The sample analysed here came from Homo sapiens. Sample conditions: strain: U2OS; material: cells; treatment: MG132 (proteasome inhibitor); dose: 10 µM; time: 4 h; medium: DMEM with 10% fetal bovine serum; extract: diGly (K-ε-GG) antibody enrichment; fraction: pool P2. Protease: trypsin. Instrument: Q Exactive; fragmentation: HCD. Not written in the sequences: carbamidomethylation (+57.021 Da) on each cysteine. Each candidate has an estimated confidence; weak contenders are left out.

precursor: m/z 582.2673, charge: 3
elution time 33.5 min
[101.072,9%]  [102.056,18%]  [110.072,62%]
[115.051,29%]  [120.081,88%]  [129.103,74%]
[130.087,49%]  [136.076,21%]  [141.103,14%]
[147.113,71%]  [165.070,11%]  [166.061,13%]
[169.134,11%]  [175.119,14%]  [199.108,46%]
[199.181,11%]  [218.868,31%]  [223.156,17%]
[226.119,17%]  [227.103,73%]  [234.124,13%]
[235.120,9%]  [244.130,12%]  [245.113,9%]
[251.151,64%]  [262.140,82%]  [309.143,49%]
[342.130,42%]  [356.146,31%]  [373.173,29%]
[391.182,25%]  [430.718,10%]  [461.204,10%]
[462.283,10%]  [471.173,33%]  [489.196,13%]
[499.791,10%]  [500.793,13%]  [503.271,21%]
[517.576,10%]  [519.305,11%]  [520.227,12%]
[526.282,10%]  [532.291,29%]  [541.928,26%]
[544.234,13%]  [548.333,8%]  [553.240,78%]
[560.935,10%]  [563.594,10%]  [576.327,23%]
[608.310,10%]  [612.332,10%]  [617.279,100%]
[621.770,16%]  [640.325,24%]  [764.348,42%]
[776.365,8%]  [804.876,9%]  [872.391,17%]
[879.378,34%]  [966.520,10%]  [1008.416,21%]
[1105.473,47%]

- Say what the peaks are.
  y1 +K at 147.11, y2 +D at 262.14, y3 +E at 391.18, y4 +E at 520.23, y5 +P at 617.28, y5(2+) at 309.14, y6 +F at 764.35, y7 +D at 879.38, y8 +E at 1008.42, y9 +P at 1105.47, y9(2+) at 553.24, y10(2+) +H at 621.77, b3 +M[Oxidation]K[GG]L at 503.27, b4 +H at 640.33, y1-18 at 129.10, y1-17 at 130.09, y2-18 at 244.13, y2-17 at 245.11, y3-18 at 373.17, y9-18(2+) at 544.23, b4-64 at 576.33, a4 at 612.33, precursor-64(3+) at 560.94, int(PE-28) at 199.11, int(LH-28) at 223.16, int(PE) at 227.10, int(HP) at 235.12, int(LH) at 251.15, int(PED) at 342.13, int(PEE) at 356.15, int(PEED) at 471.17, int(PEDF) at 489.20, immonium E at 102.06, immonium H at 110.07, immonium F at 120.08

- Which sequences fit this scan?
  M[Oxidation]K[GG]LHPEDFPEEDK
Confidence: 0.99
Other candidates: -

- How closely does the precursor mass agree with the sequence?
  +1.5 ppm, based on a calculated m/z of 582.2664.

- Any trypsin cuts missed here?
  No missed cleavages.

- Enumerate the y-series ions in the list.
  y1, y2, y3, y4, y5, y6, y7, y8, y9 and y10.